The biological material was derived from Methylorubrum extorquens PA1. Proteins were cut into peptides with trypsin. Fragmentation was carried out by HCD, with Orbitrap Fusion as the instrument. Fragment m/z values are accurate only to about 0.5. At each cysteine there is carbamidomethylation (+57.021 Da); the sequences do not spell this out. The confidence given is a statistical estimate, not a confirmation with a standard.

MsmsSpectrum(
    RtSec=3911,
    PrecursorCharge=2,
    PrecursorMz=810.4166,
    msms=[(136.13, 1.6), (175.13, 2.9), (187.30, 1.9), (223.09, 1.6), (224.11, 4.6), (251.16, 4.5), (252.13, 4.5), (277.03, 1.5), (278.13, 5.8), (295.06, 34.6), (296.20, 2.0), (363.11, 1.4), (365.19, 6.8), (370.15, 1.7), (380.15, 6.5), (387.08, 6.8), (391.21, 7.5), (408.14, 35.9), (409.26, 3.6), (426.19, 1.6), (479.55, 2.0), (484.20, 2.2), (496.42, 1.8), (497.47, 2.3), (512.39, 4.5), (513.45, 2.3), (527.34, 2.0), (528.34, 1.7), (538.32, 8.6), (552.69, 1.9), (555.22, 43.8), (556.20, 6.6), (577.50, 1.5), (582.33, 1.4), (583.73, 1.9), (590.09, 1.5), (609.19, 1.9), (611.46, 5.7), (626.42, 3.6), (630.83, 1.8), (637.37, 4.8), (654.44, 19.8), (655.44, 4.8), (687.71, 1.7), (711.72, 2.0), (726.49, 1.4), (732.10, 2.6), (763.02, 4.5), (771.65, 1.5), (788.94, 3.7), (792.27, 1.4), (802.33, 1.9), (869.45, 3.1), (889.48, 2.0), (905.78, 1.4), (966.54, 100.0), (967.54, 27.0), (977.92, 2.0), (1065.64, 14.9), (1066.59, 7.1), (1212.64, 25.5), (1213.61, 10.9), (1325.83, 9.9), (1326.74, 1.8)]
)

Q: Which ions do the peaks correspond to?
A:
966.54 → y9
555.22 → b4
408.14 → b3
295.06 → b2
967.54 → y9 isotope
1212.64 → y11
654.44 → b5
1065.64 → y10
1213.61 → y11 isotope
1325.83 → y12
538.32 → b4-NH3
391.21 → b3-NH3
1066.59 → y10 isotope
387.08 → y3
556.20 → b4 isotope
380.15 → a3
278.13 → b2-NH3
637.37 → b5-NH3
655.44 → b5 isotope
626.42 → a5
409.26 → b3 isotope
869.45 → y8
175.13 → y1
732.10 → y13++
527.34 → a4
1326.74 → y12 isotope

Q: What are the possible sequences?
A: {"[Carbamyl]-NHLFVPGPTNIPDR": "90%"}

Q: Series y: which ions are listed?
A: y1, y3, y8, y9, y10, y11, y12 and y13.

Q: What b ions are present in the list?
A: b2, b3, b4 and b5.

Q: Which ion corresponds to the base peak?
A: It is y9 at m/z 966.54: the last 9 residues (PGPTNIPDR), charge 1+.